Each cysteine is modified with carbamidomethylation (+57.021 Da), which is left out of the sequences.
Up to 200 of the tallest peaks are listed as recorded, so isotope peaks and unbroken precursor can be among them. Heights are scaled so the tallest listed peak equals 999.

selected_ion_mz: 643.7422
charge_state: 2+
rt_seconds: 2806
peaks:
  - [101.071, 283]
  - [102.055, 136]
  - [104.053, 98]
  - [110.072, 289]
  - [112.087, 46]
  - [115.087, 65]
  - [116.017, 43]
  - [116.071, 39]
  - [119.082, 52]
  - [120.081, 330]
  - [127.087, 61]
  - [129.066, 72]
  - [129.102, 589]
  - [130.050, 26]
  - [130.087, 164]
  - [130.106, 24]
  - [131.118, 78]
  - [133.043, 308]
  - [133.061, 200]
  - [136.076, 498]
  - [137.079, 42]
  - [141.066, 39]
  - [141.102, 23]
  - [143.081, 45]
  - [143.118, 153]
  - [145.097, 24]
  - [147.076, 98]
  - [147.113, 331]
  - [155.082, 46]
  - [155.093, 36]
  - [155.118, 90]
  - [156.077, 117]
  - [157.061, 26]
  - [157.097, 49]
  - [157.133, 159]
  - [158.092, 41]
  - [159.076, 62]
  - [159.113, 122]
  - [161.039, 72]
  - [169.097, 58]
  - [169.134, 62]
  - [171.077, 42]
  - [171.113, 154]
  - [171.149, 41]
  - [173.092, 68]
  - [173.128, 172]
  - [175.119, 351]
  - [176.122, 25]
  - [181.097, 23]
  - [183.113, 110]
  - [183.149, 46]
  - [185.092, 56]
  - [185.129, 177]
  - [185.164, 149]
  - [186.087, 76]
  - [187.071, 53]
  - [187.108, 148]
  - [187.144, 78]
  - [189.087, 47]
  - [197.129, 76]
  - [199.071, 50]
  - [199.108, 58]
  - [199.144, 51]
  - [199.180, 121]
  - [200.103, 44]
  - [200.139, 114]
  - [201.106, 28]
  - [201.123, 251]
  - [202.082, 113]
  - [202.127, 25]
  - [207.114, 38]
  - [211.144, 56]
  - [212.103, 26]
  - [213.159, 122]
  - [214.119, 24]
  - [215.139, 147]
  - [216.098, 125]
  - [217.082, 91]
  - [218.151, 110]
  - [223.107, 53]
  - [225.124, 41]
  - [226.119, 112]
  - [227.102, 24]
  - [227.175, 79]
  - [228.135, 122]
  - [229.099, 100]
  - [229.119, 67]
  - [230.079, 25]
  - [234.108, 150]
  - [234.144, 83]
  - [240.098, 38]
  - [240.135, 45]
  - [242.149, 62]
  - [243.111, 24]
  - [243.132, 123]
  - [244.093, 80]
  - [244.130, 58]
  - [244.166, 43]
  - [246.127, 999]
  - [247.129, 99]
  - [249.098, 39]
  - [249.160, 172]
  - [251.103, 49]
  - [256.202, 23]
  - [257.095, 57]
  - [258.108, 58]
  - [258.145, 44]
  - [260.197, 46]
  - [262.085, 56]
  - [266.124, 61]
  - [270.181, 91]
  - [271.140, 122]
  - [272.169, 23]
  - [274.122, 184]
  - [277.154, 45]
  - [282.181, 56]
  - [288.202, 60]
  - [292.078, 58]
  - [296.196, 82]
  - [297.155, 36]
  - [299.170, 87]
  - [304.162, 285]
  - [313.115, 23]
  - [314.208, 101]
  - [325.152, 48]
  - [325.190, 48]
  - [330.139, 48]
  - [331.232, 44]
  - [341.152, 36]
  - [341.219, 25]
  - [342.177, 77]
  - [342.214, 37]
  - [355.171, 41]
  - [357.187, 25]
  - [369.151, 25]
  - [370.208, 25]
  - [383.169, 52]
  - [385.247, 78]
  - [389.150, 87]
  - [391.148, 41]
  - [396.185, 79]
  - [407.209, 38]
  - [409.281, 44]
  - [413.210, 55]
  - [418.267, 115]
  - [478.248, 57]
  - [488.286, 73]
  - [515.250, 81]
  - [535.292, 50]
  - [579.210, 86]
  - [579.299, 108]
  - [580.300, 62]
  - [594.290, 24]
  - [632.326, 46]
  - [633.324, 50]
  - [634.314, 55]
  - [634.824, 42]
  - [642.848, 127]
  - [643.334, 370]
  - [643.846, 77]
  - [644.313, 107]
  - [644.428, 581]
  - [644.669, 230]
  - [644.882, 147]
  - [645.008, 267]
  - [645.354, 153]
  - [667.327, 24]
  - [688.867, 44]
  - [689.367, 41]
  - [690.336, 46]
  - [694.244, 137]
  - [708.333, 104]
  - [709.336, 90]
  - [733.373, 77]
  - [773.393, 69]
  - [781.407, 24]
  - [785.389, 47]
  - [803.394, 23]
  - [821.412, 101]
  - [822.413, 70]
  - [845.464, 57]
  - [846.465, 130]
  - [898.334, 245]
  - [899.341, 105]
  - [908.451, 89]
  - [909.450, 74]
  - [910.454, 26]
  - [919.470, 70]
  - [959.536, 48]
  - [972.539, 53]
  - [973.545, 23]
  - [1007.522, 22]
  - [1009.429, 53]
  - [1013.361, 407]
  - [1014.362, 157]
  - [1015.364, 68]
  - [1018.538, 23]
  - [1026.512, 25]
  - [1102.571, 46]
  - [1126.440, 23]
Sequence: CLDGFDCDER, 0.99
Elemental formula: C50H75N15O21S2
Calculated monoisotopic mass: 1285.4703 Da
Precursor mass error: -0.4 ppm
Explained intensity: 21%
Bonds covered: 6 of 9
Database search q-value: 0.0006
Peak identities:
| m/z | ion |
|---|---|
| 175.119 | y1 |
| 304.162 | y2 |
| 694.244 | y5 |
| 898.334 | y7 |
| 1013.361 | y8 |
| 1126.440 | y9 |
| 274.122 | b2 |
| 389.150 | b3 |
| 158.092 | y1-NH3 |
| 133.043 | a1 |
| 246.127 | a2 |
| 102.055 | E immonium |
| 112.087 | R-NH3 immonium |
| 120.081 | F immonium |
| 176.122 | y1 13C |
| 247.129 | a2 13C |
| 899.341 | y7 13C |
| 1014.362 | y8 13C |
| 1015.364 | y8 13C2 |

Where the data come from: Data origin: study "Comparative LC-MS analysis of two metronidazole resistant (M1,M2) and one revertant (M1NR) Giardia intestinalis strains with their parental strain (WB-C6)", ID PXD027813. The sample is from Giardia lamblia ATCC 50803. Trophozoites grown to 80% confluence in TYI-S-33, PBS-washed pellets lysed in octyl glucopyranoside/6 M urea, reduced, alkylated, on-filter trypsin digest; label-free 150 min C18 reversed-phase gradient on Q Exactive Plus Orbitrap. Sample conditions: material: trophozoite cells; medium: TYI-S-33; strain: WB-C6; genotype: parental, metronidazole sensitive. Digestion: trypsin. The fragmentation method was HCD, and the measurements were made on Q Exactive Plus.